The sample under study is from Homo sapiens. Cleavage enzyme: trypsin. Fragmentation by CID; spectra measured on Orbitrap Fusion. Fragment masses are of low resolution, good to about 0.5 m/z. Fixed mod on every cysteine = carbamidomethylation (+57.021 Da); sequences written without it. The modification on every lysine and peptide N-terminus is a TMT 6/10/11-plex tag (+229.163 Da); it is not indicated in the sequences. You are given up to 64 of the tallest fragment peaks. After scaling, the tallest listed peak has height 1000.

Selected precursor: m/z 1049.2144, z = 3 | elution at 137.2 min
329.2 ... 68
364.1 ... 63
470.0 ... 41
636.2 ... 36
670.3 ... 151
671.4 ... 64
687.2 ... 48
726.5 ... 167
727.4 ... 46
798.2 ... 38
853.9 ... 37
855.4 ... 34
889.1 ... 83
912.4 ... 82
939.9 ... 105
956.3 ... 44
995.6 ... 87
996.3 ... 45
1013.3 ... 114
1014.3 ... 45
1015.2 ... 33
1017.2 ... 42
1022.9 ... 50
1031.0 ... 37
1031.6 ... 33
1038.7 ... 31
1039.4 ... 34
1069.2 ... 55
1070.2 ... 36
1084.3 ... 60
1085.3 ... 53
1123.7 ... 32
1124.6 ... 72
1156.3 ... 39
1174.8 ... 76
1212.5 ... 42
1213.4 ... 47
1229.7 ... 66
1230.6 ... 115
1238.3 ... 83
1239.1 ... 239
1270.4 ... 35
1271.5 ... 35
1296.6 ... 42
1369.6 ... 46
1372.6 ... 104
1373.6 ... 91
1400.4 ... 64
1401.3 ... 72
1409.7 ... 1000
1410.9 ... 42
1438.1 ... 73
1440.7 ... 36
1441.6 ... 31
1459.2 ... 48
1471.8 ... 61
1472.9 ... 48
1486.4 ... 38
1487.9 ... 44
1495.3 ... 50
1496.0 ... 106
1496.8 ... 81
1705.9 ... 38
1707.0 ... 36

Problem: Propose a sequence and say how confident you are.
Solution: VPEDQTGLSGGVASFVCQATGEPKPR (99%)

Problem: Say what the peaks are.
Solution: 1409.7 [y25++] | 1239.1 [y22++] | 726.5 [y4] | 670.3 [b4] | 1013.3 [y7] | 939.9 [y25+++] | 1372.6 [y10] | 1373.6 [y10 iso1] | 995.6 [y17++ or y7-H2O] | 889.1 [y14++] | 912.4 [y6] | 1174.8 [y21++] | 329.2 [b1] | 671.4 [b4 iso1] | 1471.8 [y11] | 1472.9 [y11 iso1] | 1213.4 [b10] | 1369.6 [b12] | 727.4 [y4 iso1] | 1014.3 [y7 iso1] | 956.3 [b7] | 1212.5 [y9] | 1705.9 [y13] | 1486.4 [b25++] | 798.2 [b5] | 1707.0 [y13 iso1] | 1440.7 [b13] | 1270.4 [b11] | 1271.5 [b11 iso1] | 855.4 [y5] | 1031.6 [b18++] | 1441.6 [b13 iso1]

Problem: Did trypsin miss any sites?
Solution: The peptide contains none.